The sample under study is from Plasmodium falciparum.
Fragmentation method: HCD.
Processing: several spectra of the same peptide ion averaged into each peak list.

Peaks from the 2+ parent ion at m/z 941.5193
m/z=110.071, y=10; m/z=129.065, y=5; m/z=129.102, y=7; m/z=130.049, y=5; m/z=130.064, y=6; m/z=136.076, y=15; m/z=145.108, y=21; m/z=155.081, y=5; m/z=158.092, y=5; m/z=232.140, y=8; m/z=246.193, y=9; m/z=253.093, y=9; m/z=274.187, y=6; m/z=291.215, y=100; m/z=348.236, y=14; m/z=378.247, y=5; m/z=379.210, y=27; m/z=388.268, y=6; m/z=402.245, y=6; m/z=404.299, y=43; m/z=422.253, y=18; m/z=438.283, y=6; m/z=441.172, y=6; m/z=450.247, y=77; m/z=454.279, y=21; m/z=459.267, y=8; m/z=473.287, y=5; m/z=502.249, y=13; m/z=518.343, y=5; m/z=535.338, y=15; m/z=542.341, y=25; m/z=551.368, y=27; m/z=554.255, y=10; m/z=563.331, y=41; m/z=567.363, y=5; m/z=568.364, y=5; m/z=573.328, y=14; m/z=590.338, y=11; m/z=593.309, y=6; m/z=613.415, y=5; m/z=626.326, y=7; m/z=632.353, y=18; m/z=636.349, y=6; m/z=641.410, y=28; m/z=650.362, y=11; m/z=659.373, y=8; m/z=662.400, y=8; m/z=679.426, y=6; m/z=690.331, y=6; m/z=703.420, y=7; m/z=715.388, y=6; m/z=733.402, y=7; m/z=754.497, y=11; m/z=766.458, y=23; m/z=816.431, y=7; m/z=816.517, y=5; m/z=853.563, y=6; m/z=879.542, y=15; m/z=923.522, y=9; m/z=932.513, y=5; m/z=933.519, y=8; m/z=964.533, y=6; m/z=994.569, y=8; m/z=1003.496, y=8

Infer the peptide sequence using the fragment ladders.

The neutral mass calculated from the precursor m/z 941.5193 and charge 2+ is 1881.024 Da.

With water plus a proton (19.018) as the starting point, the y ladder from the C-terminus reads:
y1 291.215: +272.197 = K(+144.10)
y2 404.299: +113.084 = L/I
y3 551.368: +147.069 = F
y4 679.426: +128.058 = Q
y5 766.458: +87.032 = S
y6 879.542: +113.084 = L/I
y7 994.569: +115.027 = D
Subtract the last y ion from the whole peptide (MH+): 887.46 = a gap that this step does not resolve

The b ions, taken from the N-terminus, build up from a proton (1.007):
b1 232.140: +231.133 = S with the terminal +144.10
b2 379.210: +147.070 = F
b3 450.247: +71.037 = A
b4 563.331: +113.084 = L/I
b5 650.362: +87.031 = S
b ion 1003.496: +353.134 = a gap that this step does not resolve

From b 650.362, y 994.569 and the neutral mass: 238.11 = tentatively H + T, order unknown

These steps get as far as [iTRAQ4plex]-SFALS(238.11 Da)DLSQFLK[iTRAQ4plex], leaving the gaps open. L = Leu or Ile.

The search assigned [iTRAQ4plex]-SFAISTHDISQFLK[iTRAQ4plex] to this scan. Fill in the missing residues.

- TH: calculated 238.107, observed 238.11
Its calculated mass is 1881.024 Da, and the precursor gives 1881.024.

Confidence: 0.99
Peaks accounted for:
| m/z | ion |
|---|---|
| 291.215 | y1 |
| 404.299 | y2 |
| 551.368 | y3 |
| 679.426 | y4 |
| 766.458 | y5 |
| 879.542 | y6 |
| 994.569 | y7 |
| 232.140 | b1 |
| 379.210 | b2 |
| 450.247 | b3 |
| 563.331 | b4 |
| 650.362 | b5 |
| 1003.496 | b8 |
| 502.249 | b8^2 |
| 274.187 | y1-NH3 |
| 662.400 | y4-NH3 |
| 632.353 | b5-H2O |
| 733.402 | b6-H2O |
| 593.309 | b10-H2O^2 |
| 422.253 | a3 |
| 535.338 | a4 |
| 932.513 | precursor-H2O^2 |
| 253.093 | internal HD |
| 441.172 | internal STHD |
| 110.071 | imm. H |
| 145.108 | intact tag |